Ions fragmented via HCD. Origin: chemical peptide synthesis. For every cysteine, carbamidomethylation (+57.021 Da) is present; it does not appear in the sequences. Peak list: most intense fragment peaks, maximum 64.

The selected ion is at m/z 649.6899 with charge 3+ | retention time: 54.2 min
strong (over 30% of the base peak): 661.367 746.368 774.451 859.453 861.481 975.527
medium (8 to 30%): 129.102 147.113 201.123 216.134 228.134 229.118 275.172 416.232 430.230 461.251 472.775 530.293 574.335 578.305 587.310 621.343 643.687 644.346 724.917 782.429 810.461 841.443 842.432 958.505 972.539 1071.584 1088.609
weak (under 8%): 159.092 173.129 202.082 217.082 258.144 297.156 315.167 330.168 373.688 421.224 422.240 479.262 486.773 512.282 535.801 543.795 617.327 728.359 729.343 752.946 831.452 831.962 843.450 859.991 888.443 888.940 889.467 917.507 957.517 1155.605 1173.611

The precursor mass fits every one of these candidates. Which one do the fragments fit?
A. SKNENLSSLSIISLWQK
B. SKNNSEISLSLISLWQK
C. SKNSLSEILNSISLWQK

Option C, SKNSLSEILNSISLWQK. Count the b and y ions that match: 9 for A, 9 for B and 21 for C.

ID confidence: near certain, 99%
Matched peaks:
  661.367 y5
  859.453 b8
  975.527 y8
  861.481 y7
  746.368 b7
  774.451 y6
  461.251 y3
  574.335 y4
  958.505 y8-NH3
  644.346 y5-NH3
  972.539 b9
  587.310 b11(2+)
  530.293 b5
  430.230 b8(2+)
  578.305 b11-H2O(2+)
  643.687 p-H2O(3+)
  129.102 y1-H2O
  1088.609 y9
  275.172 y2
  201.123 int. SL
  147.113 y1
  216.134 b2
  841.443 b8-H2O
  228.134 int. LN
  842.432 b8-NH3
  1071.584 y9-NH3
  957.517 y8-H2O
  373.688 b7(2+)
  202.082 int. NS
  479.262 y8-H2O(2+)
  258.144 y2-NH3
  330.168 int. LSE
  173.129 int. SL-CO
  728.359 b7-H2O
  315.167 int. NSL
  617.327 b6
  486.773 b9(2+)
  535.801 y9-H2O(2+)
  297.156 int. NSL-H2O
  1173.611 b11
  422.240 y7-H2O(2+)
  729.343 b7-NH3
  159.092 imm W
  831.452 a8
  217.082 int. SE
  1155.605 b11-H2O
  512.282 b5-H2O
  421.224 b8-H2O(2+)
  543.795 b10(2+)